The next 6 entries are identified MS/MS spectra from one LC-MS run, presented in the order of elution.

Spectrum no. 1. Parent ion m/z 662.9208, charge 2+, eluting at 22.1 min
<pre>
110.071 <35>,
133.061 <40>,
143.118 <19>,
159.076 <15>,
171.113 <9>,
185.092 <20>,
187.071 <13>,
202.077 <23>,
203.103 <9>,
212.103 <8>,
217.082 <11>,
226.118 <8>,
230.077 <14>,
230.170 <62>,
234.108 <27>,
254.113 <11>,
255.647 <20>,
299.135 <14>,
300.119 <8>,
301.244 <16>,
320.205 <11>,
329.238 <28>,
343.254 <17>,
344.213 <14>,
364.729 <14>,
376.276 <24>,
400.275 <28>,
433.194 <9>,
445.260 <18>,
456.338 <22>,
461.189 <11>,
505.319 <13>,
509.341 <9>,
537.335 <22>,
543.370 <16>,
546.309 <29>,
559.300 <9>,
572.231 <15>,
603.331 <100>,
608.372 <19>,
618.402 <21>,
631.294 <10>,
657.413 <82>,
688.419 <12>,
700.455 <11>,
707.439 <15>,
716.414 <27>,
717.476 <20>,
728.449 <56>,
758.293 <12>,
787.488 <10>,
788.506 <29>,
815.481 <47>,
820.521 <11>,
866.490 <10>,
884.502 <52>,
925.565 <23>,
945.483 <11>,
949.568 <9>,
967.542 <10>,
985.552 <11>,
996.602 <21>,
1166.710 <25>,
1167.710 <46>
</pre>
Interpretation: [+229.1629]-VAHAVLEK[+229.1629]
Estimated probability: 99%
Other possibilities: none close
Peak labels: imm H (110.071); whole tag (230.170); a1 (301.244); b1 (329.238); y1 (376.276); b2 (400.275); y2 (505.319); a3 (509.341); b3 (537.335); b4 (608.372); y3 (618.402); b5 (707.439); y4 (717.476); y5 (788.506); b6 (820.521); y6 (925.565); b7 (949.568); y7 (996.602)

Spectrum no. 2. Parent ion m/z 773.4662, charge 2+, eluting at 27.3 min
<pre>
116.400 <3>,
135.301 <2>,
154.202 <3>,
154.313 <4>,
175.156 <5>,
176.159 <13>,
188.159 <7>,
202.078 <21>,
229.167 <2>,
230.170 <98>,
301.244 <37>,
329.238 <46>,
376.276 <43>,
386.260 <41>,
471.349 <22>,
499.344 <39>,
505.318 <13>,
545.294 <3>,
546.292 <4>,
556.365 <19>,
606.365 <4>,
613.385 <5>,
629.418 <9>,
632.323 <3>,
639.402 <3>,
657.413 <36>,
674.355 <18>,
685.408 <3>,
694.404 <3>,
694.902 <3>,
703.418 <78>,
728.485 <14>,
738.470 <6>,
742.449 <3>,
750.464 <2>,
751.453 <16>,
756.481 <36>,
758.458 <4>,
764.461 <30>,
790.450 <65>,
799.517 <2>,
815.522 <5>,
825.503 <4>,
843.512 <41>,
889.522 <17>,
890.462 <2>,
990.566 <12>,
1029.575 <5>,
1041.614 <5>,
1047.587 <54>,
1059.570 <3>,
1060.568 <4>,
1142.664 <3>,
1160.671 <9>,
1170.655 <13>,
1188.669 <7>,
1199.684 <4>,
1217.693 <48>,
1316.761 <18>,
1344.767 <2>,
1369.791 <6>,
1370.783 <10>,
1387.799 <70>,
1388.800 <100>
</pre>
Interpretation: [+229.1629]-VGIGTVSPTEK[+229.1629]
Estimated probability: 99%
Other possibilities: none close
Peak labels: whole tag (230.170); a1 (301.244); b1 (329.238); y1 (376.276); b2 (386.260); a3 (471.349); b3 (499.344); y2 (505.318); b4 (556.365); y3 (606.365); a5 (629.418); b5-H2O (639.402); b5 (657.413); y4-H2O (685.408); y4 (703.418); a6 (728.485); b6-H2O (738.470); b6 (756.481); p-H2O++ (764.461); y5 (790.450); a7 (815.522); b7-H2O (825.503); b7 (843.512); y6 (889.522); y7 (990.566); y8-H2O (1029.575); b9 (1041.614); y8 (1047.587); y9-H2O (1142.664); y9 (1160.671); b10 (1170.655); y10-H2O (1199.684); y10 (1217.693)

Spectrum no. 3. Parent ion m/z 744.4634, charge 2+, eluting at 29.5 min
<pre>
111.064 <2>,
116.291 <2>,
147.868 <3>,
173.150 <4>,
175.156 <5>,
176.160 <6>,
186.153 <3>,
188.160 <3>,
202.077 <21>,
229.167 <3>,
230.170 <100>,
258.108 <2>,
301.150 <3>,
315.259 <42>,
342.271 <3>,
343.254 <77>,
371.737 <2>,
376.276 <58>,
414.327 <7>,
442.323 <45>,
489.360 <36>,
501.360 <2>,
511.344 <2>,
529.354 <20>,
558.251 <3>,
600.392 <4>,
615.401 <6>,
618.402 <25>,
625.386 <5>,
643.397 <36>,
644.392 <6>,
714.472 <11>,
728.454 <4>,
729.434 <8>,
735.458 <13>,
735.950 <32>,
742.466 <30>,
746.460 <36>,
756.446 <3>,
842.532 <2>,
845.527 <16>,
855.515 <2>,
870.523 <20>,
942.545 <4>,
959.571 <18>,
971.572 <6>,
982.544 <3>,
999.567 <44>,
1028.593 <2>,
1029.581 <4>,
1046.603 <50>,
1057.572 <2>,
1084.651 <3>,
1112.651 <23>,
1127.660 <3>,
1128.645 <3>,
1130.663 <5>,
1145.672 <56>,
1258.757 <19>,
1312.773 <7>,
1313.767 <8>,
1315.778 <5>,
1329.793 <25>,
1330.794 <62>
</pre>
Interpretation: [+229.1629]-IVSNVQEIK[+229.1629]
Estimated probability: 99%
Other possibilities: none close
Peak labels: whole tag (230.170); internal-QE (258.108); internal-VSN (301.150); a1 (315.259); b1 (343.254); y1 (376.276); a2 (414.327); b2 (442.323); y2 (489.360); a3 (501.360); b3-H2O (511.344); b3 (529.354); y3-H2O (600.392); a4 (615.401); y3 (618.402); b4-H2O (625.386); b4 (643.397); a5 (714.472); y4-H2O (728.454); y4-NH3 (729.434); p-H2O++ (735.458); p-NH3++ (735.950); b5 (742.466); y4 (746.460); a6 (842.532); y5 (845.527); b6 (870.523); y6-NH3 (942.545); y6 (959.571); a7 (971.572); b7-NH3 (982.544); b7 (999.567); y7-H2O (1028.593); y7-NH3 (1029.581); y7 (1046.603); a8 (1084.651); b8 (1112.651); y8-H2O (1127.660); y8-NH3 (1128.645); y8 (1145.672)

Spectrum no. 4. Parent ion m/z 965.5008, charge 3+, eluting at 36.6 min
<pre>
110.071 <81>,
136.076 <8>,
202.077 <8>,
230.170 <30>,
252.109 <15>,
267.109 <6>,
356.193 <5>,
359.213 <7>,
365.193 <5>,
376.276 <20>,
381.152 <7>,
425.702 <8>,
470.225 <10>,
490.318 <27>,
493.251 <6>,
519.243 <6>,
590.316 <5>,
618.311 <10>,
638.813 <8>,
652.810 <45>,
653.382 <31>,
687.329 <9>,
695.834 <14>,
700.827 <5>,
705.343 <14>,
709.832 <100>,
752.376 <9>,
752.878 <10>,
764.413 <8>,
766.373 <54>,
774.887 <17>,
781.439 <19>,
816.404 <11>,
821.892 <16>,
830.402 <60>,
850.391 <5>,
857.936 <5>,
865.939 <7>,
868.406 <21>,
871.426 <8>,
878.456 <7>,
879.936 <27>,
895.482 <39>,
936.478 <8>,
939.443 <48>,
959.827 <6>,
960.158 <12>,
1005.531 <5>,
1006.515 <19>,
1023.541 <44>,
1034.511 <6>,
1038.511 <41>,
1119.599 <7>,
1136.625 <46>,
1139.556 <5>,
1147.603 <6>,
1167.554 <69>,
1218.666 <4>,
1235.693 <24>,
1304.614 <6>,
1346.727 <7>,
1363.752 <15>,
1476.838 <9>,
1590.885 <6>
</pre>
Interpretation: [+229.1629]-EC[+57.0215]VSYAVEHNLQVIQNQYNK[+229.1629]
Estimated probability: 99%
Other possibilities: none close
Peak labels: imm H (110.071); imm Y (136.076); whole tag (230.170); internal-HN (252.109); internal-EH (267.109); internal-NLQ (356.193); b1 (359.213); internal-HNL (365.193); y1 (376.276); internal-EHN (381.152); y2 (490.318); internal-HNLQ (493.251); b2 (519.243); a3 (590.316); b3 (618.311); b9++ (652.810); y3 (653.382); b4-H2O (687.329); b10-H2O++ (700.827); b4 (705.343); b10++ (709.832); y4-NH3 (764.413); b11++ (766.373); y4 (781.439); b12-NH3++ (821.892); b12++ (830.402); b5-H2O (850.391); b5 (868.406); b13-NH3++ (871.426); y5-NH3 (878.456); b13++ (879.936); y5 (895.482); b14++ (936.478); b6 (939.443); p-NH3+++ (959.827); p-NH3+++ isotope (960.158); y15-NH3++ (1005.531); y6-NH3 (1006.515); y6 (1023.541); b7 (1038.511); y7-NH3 (1119.599); y7 (1136.625); a8 (1139.556); b8 (1167.554); y8-NH3 (1218.666); y8 (1235.693); b9 (1304.614); y9-NH3 (1346.727); y9 (1363.752); y10 (1476.838); y11 (1590.885)

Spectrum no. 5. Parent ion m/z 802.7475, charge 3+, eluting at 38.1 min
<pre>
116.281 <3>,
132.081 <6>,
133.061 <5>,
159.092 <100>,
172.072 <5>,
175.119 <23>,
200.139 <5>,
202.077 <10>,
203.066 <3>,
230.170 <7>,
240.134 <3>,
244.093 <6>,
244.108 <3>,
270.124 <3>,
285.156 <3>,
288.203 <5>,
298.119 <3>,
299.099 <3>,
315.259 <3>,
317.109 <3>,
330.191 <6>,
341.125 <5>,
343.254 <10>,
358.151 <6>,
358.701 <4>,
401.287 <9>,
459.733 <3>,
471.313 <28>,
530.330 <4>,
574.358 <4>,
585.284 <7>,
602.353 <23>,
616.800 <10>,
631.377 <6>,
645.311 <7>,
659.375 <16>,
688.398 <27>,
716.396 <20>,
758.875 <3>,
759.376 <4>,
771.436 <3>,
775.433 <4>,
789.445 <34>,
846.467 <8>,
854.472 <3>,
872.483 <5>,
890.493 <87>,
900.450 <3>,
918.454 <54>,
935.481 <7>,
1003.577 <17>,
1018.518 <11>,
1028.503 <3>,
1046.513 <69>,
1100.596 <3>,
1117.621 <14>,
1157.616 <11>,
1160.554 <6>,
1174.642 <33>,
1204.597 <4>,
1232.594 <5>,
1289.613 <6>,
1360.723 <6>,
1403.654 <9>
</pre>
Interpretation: [+229.1629]-LQMGGSDQWGNITTGTELIR
Estimated probability: 99%
Other possibilities: none close
Peak labels: imm W (159.092); internal-GN (172.072); y1 (175.119); internal-SD (203.066); whole tag (230.170); internal-DQ (244.093); internal-WG (244.108); internal-GNI (285.156); y2 (288.203); a1 (315.259); internal-GGSD (317.109); b1 (343.254); internal-WGN (358.151); y3 (401.287); b2 (471.313); y4 (530.330); a3 (574.358); b3 (602.353); y5 (631.377); b4 (659.375); y6 (688.398); b5 (716.396); y7-H2O (771.436); y7 (789.445); y8-H2O (872.483); y8 (890.493); b7-H2O (900.450); b7 (918.454); y9 (1003.577); a8 (1018.518); b8-H2O (1028.503); b8 (1046.513); y10-NH3 (1100.596); y10 (1117.621); y11-NH3 (1157.616); y11 (1174.642); a9 (1204.597); b9 (1232.594); b10 (1289.613); y12 (1360.723); b11 (1403.654)

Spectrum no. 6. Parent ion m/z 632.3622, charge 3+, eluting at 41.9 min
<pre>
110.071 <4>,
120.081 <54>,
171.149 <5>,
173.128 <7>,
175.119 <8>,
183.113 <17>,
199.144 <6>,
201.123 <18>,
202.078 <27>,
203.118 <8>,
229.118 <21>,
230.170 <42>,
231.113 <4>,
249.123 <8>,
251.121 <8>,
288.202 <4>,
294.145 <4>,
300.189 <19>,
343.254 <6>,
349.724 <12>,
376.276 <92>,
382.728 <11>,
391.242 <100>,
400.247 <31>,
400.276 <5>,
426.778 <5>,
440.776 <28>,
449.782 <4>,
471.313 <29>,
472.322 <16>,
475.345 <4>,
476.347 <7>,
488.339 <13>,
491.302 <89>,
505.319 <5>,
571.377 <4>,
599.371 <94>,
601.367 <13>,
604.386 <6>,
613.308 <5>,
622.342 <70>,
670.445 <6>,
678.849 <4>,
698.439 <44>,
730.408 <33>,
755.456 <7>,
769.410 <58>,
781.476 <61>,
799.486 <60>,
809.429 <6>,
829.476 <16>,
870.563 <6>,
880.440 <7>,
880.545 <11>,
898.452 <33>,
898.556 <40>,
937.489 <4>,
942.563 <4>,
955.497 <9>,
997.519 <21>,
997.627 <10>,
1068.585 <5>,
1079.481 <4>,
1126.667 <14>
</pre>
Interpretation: [+229.1629]-LGAQVTVVEFMDK[+229.1629]
Estimated probability: 99%
Other possibilities: none close
Peak labels: imm F (120.081); internal-VV-CO (171.149); internal-VT-CO (173.128); internal-VT-H2O (183.113); internal-VV (199.144); internal-VT (201.123); internal-VE (229.118); whole tag (230.170); internal-VTV (300.189); b1 (343.254); y1 (376.276); b2 (400.276); b3 (471.313); y2 (491.302); a4 (571.377); b4 (599.371); y3 (622.342); a5 (670.445); b5 (698.439); y4 (769.410); b6-H2O (781.476); b6 (799.486); a7 (870.563); y5-H2O (880.440); b7-H2O (880.545); y5 (898.452); b7 (898.556); y6 (997.519); b8 (997.627); b9 (1126.667)

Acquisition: The sample under study is from Chryseobacterium sp. P567. Protein cleavage by trypsin. The mass spectrometer used was Orbitrap Exploris 480, with HCD as the fragmentation method.